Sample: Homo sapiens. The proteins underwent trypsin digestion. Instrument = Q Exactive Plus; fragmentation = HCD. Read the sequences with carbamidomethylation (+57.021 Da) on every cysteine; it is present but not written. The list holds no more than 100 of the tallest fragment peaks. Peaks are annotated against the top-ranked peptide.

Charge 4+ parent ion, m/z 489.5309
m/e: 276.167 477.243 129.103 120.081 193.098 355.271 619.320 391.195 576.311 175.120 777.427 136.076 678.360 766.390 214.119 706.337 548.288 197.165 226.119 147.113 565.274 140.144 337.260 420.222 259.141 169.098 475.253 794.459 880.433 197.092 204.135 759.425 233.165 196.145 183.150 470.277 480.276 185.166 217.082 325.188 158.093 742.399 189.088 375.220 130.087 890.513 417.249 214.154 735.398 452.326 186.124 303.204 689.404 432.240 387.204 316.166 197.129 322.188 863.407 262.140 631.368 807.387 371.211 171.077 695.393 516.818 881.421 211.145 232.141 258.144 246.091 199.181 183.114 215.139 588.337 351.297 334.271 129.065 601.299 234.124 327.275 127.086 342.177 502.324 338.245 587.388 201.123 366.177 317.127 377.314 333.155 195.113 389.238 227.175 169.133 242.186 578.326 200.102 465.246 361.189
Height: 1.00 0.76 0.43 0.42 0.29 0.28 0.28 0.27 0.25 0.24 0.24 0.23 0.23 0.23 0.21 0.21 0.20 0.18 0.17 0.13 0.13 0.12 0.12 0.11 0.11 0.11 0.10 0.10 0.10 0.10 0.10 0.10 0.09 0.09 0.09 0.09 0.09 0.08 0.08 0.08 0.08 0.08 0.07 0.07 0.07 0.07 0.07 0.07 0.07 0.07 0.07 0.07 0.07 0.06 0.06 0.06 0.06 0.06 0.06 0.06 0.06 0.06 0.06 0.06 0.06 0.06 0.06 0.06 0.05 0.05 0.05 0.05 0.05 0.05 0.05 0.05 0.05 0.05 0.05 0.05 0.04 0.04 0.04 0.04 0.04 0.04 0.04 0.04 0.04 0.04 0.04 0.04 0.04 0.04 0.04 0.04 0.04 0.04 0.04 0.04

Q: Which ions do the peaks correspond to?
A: 120.081 Imm-F, 158.093 y1-17, 169.133 b3-18(2+), 175.120 y1, 242.186 b2, 259.141 y2-17, 276.167 y2, 325.188 int. PQV, 327.275 a3, 337.260 b3-18, 338.245 b3-17, 355.271 b3, 391.195 y3, 452.326 b4, 470.277 int. PPFK, 516.818 b9-17(2+), 601.299 y5-18, 695.393 int. PPFKPQ, 706.337 y6, 807.387 y7

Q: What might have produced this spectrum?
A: KLLPPFKPQVTSEVDTR, probability 99%
Likely also present: VNFAMNVGK/2 at m/z 490.26, with 147.113 y1, 204.135 y2, 214.119 b2, 303.204 y3, 361.189 b3, 417.249 y4, 548.288 y5, 766.390 y7, 880.433 y8